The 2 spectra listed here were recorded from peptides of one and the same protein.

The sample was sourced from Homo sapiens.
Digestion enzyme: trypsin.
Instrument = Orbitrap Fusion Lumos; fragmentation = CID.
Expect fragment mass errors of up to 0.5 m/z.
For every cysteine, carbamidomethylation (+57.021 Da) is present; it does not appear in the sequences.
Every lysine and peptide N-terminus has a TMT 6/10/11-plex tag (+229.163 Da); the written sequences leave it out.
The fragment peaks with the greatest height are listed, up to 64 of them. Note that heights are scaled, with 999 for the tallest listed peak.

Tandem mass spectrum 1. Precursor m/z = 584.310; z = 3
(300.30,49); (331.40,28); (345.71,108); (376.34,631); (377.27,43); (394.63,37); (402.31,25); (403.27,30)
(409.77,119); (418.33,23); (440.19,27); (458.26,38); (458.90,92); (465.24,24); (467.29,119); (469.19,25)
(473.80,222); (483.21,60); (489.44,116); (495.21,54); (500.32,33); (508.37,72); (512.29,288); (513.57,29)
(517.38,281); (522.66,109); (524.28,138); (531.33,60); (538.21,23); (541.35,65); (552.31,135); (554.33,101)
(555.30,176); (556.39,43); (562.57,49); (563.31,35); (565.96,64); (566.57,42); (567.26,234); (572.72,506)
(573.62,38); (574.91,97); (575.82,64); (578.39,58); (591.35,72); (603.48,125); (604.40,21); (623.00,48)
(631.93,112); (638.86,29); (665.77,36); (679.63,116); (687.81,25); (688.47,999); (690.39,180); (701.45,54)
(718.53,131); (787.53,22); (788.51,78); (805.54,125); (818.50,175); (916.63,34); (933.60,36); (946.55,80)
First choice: NSCVQQSDNLK [0.99]
Explained peaks: y1 +K 376.34; y2 +L 489.44; y3 +N 603.48; y4 +D 718.53; y5 +S 805.54; y6 +Q 933.60; y6^2 467.29; y7^2 +Q 531.33; b3 +NSC 591.35; b4 +V 690.39; b5 +Q 818.50; b5^2 409.77; b6 +Q 946.55; b6^2 473.80; b7^2 +S 517.38; b8^2 +D 574.91; b9^2 +N 631.93; b10^2 +L 688.47; y4-17 701.45; y5-18 787.53; b10-18^2 679.63; a3 563.31; y1 iso1 377.27; y3 iso1 604.40

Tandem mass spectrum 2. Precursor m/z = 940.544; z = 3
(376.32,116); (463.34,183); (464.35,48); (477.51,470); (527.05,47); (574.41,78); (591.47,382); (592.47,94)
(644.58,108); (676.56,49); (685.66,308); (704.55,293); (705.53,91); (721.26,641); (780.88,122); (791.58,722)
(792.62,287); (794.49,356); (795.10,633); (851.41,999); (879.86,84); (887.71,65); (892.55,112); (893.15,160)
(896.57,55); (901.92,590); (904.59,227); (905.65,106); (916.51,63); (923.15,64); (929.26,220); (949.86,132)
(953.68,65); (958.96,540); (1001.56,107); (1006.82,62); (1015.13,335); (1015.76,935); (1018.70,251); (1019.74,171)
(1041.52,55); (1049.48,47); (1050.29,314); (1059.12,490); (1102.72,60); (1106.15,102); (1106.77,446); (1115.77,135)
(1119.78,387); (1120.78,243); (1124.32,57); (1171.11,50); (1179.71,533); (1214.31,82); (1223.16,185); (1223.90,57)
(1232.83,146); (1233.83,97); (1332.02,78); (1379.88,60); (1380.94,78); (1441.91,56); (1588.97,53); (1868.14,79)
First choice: GKPPDVSTEAFLTNLSIQSK [0.99]
Explained peaks: y1 +K 376.32; y2 +S 463.34; y3 +Q 591.47; y4 +I 704.55; y5 +S 791.58; y6 +L 904.59; y7 +N 1018.70; y8 +T 1119.78; y9 +L 1232.83; y10 +F 1379.88; b2 +GK 644.58; b5 +PPD 953.68; b5^2 477.51; b6^2 +V 527.05; b9^2 +STE 685.66; b10^2 +A 721.26; b11^2 +F 794.49; b12^2 +L 851.41; b13^2 +T 901.92; b14^2 +N 958.96; b15^2 +L 1015.13; b19^2 1223.16; y3-17 574.41; y6-17 887.71; y8-17 1102.72; b8-17 1223.90; b13-18^2 892.55; b14-18^2 949.86; b17-18^2 1106.15; y2 iso1 464.35; y3 iso1 592.47; y4 iso1 705.53; y5 iso1 792.62; y6 iso1 905.65; y7 iso1 1019.74; y8 iso1 1120.78; y9 iso1 1233.83

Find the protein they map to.
PHD finger protein 3 (PHF3, Q92576).